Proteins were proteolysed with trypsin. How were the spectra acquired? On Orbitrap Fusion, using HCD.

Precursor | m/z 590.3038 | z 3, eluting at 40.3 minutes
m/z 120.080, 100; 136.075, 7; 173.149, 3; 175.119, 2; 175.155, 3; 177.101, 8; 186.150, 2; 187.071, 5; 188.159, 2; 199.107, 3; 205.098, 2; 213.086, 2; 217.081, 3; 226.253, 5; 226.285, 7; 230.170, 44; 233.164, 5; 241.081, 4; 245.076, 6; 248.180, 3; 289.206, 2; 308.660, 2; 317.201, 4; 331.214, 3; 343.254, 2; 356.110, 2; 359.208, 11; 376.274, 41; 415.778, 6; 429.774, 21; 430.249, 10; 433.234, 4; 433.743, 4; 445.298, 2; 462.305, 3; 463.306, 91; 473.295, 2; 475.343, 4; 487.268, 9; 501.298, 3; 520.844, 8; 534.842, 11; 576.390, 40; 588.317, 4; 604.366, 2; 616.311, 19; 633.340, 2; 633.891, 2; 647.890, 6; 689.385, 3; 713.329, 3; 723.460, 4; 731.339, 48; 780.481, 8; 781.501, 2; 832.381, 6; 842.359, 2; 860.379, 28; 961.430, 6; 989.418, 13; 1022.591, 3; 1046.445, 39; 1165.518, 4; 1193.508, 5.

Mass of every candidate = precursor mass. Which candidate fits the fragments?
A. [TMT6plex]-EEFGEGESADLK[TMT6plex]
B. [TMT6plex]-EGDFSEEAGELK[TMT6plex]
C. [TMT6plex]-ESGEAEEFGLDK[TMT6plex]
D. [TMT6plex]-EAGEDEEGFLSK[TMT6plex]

D, sequence [TMT6plex]-EAGEDEEGFLSK[TMT6plex]. Matched b and y ions per candidate: 3 for A, 2 for B, 6 for C and 14 for D.

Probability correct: 99%
Peak identities:
imm(F) 120.080
internal GF-28 177.101
internal GE 187.071
internal GF 205.098
internal ED-28 217.081
whole tag 230.170
internal ED 245.076
a1 331.214
b1 359.208
y1 376.274
b2 430.249
y2-18 445.298
y2 463.306
b3 487.268
y3 576.390
a4 588.317
b4 616.311
b5-18 713.329
y4 723.460
b5 731.339
y5 780.481
a6 832.381
b6 860.379
a7 961.430
b7 989.418
b8 1046.445
a9 1165.518
b9 1193.508